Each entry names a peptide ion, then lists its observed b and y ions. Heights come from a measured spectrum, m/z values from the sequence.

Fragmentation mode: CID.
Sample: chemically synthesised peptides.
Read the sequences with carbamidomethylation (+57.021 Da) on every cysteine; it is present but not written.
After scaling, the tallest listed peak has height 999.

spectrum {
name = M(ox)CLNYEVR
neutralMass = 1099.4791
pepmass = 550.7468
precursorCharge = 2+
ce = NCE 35
Peak m/z           Relative intensity assignment
========================================================
680.336            999                y5
793.420            883                y6
308.073            450                b2
274.187            386                y2
421.157            379                b3
566.293            342                y4
403.230            322                y3
535.200            162                b4
827.306            150                b6
698.264            133                b5
953.451            113                y7
175.119            84                 y1
926.375            74                 b7
477.229            32                 y7 2+
397.214            7                  y6 2+
}

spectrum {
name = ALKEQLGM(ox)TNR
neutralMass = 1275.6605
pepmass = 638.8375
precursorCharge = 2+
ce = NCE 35
Peak m/z           Relative intensity assignment
========================================================
546.777            999                y9 2+
594.266            647                y5
964.452            607                y8
835.409            422                y7
707.350            343                y6
683.409            295                b6
442.266            268                b4
537.245            116                y4
570.325            102                b5
390.210            101                y3
603.319            84                 y10 2+
313.223            62                 b3
1092.547           61                 y9
740.430            57                 b7
887.466            54                 b8
1102.556           35                 b10
289.162            30                 y2
988.513            27                 b9
354.179            7                  y6 2+
444.236            5                  b8 2+
185.128            3                  b2
418.208            1                  y7 2+
342.208            1                  b6 2+
285.666            1                  b5 2+
}

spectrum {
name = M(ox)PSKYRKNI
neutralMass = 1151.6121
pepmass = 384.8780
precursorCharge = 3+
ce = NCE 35
Peak m/z           Relative intensity assignment
========================================================
503.296            999                y8 2+
347.206            338                y5 2+
511.266            330                b8 2+
454.769            326                y7 2+
411.253            45                 y6 2+
245.095            43                 b2
374.240            30                 y3
460.222            21                 b4
132.102            20                 y1
246.145            16                 y2
332.127            13                 b3
693.404            9                  y5
230.615            4                  b4 2+
265.674            3                  y4 2+
779.387            2                  b6
623.286            2                  b5
530.341            2                  y4
908.531            1                  y7
390.197            1                  b6 2+
821.499            1                  y6
}

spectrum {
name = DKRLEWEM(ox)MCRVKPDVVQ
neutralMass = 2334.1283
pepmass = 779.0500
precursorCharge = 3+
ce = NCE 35
Peak m/z           Relative intensity assignment
========================================================
889.929            999                b13 2+
1046.510           602                y16 2+
698.296            485                b10 2+
689.836            320                y11 2+
938.455            314                b14 2+
825.881            296                b12 2+
847.397            286                y13 2+
957.479            274                b7
995.968            237                b15 2+
557.293            225                y5
642.357            223                b5
754.357            211                y12 2+
940.557            210                y8
968.460            201                y15 2+
685.388            126                y6
479.243            98                 b7 2+
828.436            95                 b6
1104.514           92                 b8
616.318            92                 y10 2+
618.281            86                 b9 2+
246.145            83                 y2
552.761            70                 b8 2+
400.230            56                 b3
244.129            53                 b2
513.314            50                 b4
1110.558           45                 y17 2+
257.161            33                 b4 2+
460.240            31                 y4
1100.588           31                 y9
343.198            28                 y6 2+
392.732            20                 y7 2+
1395.585           16                 b10
1235.555           14                 b9
784.456            11                 y7
1231.629           11                 y10
345.213            9                  y3
1378.664           4                  y11
1650.755           3                  b12
1551.687           2                  b11
}

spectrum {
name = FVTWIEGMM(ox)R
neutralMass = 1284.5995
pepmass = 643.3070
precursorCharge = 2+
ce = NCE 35
Peak m/z           Relative intensity assignment
========================================================
752.343            999                y6
1039.470           999                y8
510.216            949                y4
520.239            794                y8 2+
938.422            524                y7
776.398            373                b6
348.192            196                b3
247.144            183                b2
534.271            181                b4
453.195            104                y3
964.460            71                 b8
1111.495           69                 b9
833.419            69                 b7
322.154            67                 y2
569.773            66                 y9 2+
469.715            52                 y7 2+
647.355            24                 b5
1138.538           19                 y9
320.133            8                  y5 2+
376.675            8                  y6 2+
639.259            4                  y5
}